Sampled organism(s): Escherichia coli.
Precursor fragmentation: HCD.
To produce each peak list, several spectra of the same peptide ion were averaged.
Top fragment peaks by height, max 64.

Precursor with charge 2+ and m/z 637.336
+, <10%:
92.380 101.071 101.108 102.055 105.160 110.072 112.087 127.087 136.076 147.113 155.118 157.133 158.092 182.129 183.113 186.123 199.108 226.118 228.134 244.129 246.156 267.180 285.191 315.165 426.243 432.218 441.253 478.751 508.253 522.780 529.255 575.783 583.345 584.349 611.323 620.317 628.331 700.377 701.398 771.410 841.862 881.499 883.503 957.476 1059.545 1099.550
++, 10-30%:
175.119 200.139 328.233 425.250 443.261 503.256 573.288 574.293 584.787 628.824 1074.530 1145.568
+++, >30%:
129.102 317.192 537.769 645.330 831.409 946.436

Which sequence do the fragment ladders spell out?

From precursor m/z 637.336 and charge 2+, the neutral mass comes to 1272.657 Da.

The y ions, taken from the C-terminus, build up from water plus a proton (19.018):
y1 175.119: +156.101 = R
y2 246.156: +71.037 = A
y3 317.192: +71.036 = A
y4 432.218: +115.026 = D
y5 503.256: +71.038 = A
y6 574.293: +71.037 = A
y7 645.330: +71.037 = A
y8 831.409: +186.079 = W
y9 946.436: +115.027 = D
y10 1074.530: +128.094 = K
y11 1145.568: +71.038 = A
Last y ion to whole peptide (MH+): 128.10 = K

b ladder, starting at 1.007 for a proton, read from the N-terminus:
b2 200.139: +199.132 = possibly A + K (order not shown)
b3 328.233: +128.094 = K
b4 443.261: +115.028 = D
b6 700.377: +257.116 = possibly A + W, or E + Q (order not shown)
b7 771.410: +71.033 = A
b 957.476: +186.066 = possibly W, or A + D, or E + G (order not shown)
b 1099.550: +142.074 = a gap consistent with A + A
From the last b ion to the whole peptide (MH+ - H2O): 156.10 = R

KAKDWAAADAAR is the matched peptide, and its calculated mass is 1272.657 Da.

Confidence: confident, 99%
Fragment annotation:
  101.11 a1
  112.09 Imm-R-NH3
  158.09 y1-NH3
  175.12 y1
  182.13 b2-H2O
  183.11 b2-NH3
  200.14 b2
  244.13 internal-KD
  246.16 y2
  315.17 internal-AKD
  317.19 y3
  328.23 b3
  425.25 b4-H2O
  432.22 y4
  443.26 b4
  503.26 y5
  529.26 y10-NH3^2
  537.77 y10^2
  573.29 y11^2
  574.29 y6
  611.32 b5-H2O
  628.33 prec-H2O^2
  628.82 prec-NH3^2
  645.33 y7
  700.38 b6
  771.41 b7
  831.41 y8
  946.44 y9
  957.48 b9
  1074.53 y10
  1099.55 b11
  1145.57 y11